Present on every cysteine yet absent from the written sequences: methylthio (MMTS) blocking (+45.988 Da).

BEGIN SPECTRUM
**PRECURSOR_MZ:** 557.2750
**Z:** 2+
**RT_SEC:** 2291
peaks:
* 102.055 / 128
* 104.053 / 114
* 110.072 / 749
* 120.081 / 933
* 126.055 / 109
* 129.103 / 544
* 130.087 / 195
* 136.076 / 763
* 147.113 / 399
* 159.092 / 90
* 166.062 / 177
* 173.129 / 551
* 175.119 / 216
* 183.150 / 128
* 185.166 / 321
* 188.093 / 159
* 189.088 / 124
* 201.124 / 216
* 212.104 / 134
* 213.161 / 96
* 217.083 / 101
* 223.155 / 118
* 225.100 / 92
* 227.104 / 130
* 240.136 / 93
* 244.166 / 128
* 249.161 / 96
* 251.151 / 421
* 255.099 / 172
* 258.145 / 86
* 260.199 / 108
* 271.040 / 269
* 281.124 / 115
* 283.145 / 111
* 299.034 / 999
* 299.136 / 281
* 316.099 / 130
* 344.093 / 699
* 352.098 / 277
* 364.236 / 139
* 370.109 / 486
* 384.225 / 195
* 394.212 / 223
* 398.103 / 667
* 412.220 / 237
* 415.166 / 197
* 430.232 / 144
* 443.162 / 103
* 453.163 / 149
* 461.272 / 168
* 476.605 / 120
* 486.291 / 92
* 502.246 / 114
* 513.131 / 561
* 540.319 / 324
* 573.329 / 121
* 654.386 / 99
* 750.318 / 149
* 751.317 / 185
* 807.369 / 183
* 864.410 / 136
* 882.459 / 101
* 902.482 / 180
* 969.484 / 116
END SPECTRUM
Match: IHLPMEDMK (confidence 0.90)
Mods: none | Elemental formula: C48H80N12O14S2 | Theoretical neutral mass: 1112.5358 Da | Error: -0.4 ppm | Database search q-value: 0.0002 | Neutral mass: 1112.535 Da
Explained peaks: {"Imm-H": 110.072, "y1-18": 129.103, "b2": 251.151, "y1": 147.113, "y1-17": 130.087, "y6": 750.318, "b3": 364.236, "Imm-E": 102.055, "a2": 223.155, "Imm-M": 104.053}

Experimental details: Sampled organism(s): Saccharomyces cerevisiae. The sample: material: mitochondria; method: Orbitrap Exploris 480, DDA positive mode. Cleavage enzyme: trypsin.